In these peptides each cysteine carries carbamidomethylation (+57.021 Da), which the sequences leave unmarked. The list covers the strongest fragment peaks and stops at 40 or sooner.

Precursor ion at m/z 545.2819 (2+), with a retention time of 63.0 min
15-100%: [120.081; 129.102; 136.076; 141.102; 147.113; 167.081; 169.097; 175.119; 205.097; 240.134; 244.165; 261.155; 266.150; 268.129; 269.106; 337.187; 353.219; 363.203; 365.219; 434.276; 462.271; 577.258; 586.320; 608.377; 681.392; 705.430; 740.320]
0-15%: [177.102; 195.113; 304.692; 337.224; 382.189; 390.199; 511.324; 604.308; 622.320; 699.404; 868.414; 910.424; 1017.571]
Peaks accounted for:
ion	m/z
y1 +K	147.11
y3 +GG	261.16
y4 +E	390.20
y6 +PV	586.32
y7 +L	699.40
b2 +FG	205.10
y1-H2O	129.10
y7-H2O	681.39
b9-H2O	868.41
a2	177.10
imm F	120.08
Peptide: FGADLPVEGGK (prob. 0.99)
Intensity explained: 33% | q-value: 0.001 | Protein: Midasin (MDN1, Q9NU22) | Position in protein: 1789-1799 | Protein's organism: Homo sapiens | Observed mass: 1088.549 Da | Termini: one end was not made by the enzyme | Residues whose order the peaks leave open: F1-G2, A3-D4, P6-V7

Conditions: The study covers Homo sapiens and Mus musculus. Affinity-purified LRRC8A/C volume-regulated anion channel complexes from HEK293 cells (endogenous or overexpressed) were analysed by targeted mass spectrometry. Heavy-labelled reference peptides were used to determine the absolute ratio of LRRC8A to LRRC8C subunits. Proteins were subjected to digestion with trypsin. The measurements were made on Orbitrap Exploris 480.